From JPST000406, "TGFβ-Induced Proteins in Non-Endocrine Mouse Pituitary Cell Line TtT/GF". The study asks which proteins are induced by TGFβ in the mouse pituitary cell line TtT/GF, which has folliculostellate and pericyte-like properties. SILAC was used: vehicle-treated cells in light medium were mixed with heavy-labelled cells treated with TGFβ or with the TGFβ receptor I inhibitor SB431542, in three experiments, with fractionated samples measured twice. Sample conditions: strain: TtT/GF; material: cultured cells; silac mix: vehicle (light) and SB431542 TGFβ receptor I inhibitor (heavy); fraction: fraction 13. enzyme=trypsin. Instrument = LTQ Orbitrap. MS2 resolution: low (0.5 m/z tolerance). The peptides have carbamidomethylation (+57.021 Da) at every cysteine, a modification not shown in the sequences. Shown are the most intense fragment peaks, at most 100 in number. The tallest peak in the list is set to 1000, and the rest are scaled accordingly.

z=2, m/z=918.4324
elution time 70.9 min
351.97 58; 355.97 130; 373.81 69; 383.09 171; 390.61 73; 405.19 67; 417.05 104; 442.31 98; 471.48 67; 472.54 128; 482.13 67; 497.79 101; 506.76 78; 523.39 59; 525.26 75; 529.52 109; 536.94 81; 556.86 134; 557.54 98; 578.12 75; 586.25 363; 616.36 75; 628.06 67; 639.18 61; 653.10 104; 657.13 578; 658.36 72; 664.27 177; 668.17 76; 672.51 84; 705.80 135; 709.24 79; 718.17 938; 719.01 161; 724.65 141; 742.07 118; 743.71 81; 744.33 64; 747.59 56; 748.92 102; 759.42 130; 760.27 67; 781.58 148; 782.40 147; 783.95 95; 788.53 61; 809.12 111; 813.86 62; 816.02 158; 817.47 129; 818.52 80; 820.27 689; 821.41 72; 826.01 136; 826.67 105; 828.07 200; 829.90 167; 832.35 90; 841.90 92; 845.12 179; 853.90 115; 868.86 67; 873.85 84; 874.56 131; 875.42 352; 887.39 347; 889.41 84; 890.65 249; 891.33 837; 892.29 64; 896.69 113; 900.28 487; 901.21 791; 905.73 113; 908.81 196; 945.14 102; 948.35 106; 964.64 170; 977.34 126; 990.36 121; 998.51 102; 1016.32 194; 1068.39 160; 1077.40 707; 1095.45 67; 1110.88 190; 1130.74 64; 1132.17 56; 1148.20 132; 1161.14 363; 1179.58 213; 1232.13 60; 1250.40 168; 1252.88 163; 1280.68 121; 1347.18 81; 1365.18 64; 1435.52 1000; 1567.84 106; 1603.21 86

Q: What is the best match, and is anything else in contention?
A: AISEPNFSVAYANMCR(+6.02) - 99%

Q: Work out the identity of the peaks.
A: {"y_12": 1435.52, "y_12^2": 718.17, "y_7": 891.33, "y_9": 1077.40, "y_6": 820.27, "y_5": 657.13, "y_4": 586.25, "b_11": 1179.58, "b_10": 1016.32, "b_4-H2O": 383.09, "b_12": 1250.40, "b_7": 759.42, "y_8": 990.36, "b_10-H2O": 998.51, "y_12-H2O^2": 709.24, "y_6 iso1": 821.41, "b_7 iso1": 760.27, "y_7 iso1": 892.29, "y_5-H2O": 639.18}

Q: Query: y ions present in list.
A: y4, y5, y6, y7, y8, y9 and y12.

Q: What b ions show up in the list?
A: b7, b10, b11 and b12.